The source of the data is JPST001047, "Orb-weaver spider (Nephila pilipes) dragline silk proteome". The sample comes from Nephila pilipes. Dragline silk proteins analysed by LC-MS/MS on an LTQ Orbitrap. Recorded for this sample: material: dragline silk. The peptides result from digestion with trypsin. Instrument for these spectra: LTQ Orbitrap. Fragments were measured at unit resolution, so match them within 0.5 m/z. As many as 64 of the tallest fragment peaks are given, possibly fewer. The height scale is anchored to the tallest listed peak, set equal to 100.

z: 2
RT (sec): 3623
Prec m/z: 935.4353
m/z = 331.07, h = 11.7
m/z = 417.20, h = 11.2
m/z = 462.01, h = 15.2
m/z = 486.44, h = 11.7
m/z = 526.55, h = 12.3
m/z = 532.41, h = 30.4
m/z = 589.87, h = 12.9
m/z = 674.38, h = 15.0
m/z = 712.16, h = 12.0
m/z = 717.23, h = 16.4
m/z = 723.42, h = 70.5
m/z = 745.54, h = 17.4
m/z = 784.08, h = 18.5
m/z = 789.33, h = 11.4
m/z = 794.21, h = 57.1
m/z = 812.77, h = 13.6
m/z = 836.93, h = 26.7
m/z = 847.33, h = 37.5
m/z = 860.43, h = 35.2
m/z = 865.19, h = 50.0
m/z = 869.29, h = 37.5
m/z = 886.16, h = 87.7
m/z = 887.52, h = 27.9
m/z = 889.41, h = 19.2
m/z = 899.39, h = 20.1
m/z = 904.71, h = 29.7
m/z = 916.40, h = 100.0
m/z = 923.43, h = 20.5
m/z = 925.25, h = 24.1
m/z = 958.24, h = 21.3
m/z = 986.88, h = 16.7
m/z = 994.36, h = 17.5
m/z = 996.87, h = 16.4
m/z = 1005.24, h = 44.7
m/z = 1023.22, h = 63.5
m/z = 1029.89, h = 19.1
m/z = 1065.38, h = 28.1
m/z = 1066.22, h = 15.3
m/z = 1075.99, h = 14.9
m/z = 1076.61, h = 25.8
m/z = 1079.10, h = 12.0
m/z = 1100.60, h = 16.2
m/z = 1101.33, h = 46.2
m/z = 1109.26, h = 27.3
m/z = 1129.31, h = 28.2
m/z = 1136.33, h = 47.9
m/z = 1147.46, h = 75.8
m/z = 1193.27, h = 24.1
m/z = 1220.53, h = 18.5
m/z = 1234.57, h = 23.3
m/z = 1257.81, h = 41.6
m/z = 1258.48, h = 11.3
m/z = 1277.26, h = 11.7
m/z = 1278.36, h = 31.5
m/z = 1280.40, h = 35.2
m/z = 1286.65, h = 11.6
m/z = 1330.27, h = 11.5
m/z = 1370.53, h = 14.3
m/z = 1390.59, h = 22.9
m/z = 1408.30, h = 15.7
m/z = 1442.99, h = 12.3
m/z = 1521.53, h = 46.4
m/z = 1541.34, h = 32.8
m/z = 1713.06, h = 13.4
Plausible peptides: {"NYALQSGLSAAASNEM[Oxidation]LN": "99%"}
Molecular formula: C77H124N22O30S; Calculated monoisotopic mass: 1868.8574 Da; Precursor mass error: -0.7 ppm; Observed mass: 1868.856 Da
Identified fragments:
794.21 y7
865.19 y8
1023.22 y10
1136.33 y11
1193.27 y12
1280.40 y13
1521.53 y15
462.01 b4
847.33 b8
1005.24 b10
1147.46 b12
1234.57 b13
331.07 b3-H2O
717.23 b7-NH3
1129.31 b12-H2O